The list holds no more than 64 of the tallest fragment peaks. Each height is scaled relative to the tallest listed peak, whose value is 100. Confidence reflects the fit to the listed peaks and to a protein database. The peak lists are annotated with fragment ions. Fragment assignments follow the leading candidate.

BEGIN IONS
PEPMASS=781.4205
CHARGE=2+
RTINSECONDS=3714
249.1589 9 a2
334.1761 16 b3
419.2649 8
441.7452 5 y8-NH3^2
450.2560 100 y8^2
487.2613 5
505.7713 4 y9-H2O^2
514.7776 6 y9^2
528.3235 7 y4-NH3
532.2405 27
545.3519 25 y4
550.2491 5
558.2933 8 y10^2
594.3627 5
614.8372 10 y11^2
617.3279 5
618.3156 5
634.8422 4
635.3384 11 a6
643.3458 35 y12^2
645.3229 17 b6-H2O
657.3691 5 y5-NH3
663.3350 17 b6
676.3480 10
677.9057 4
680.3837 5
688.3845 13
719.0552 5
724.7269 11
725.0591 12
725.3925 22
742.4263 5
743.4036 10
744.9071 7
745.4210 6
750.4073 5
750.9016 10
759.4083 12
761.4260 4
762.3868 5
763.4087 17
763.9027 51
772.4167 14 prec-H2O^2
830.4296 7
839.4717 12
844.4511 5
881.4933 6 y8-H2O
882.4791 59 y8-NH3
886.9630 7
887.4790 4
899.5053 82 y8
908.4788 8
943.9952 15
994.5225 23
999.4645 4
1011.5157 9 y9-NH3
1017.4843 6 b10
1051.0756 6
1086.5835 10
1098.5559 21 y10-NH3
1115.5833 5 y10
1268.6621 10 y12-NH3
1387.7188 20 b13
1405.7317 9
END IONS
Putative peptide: YLGLSEPGAQ[+0.9840]TLRR - almost certain
PTMs: deamidation on Q10
Chemical formula: C68H112N20O22
Monoisotopic mass: 1560.8260 Da
Precursor mass error: +0.3 ppm
Share of listed intensity explained: 57%
Cleavages seen: 7 of 13
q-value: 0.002
Precursor neutral mass: 1560.826 Da

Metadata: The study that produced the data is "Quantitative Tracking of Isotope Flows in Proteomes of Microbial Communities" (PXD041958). Conditions of this sample: organism: acid mine drainage microbial community; material: biofilm; time: time point 0; setting: laboratory bioreactor, 40 °C, aerobic. The digesting enzyme was trypsin. How were the spectra acquired? On LTQ Orbitrap Velos, using CID.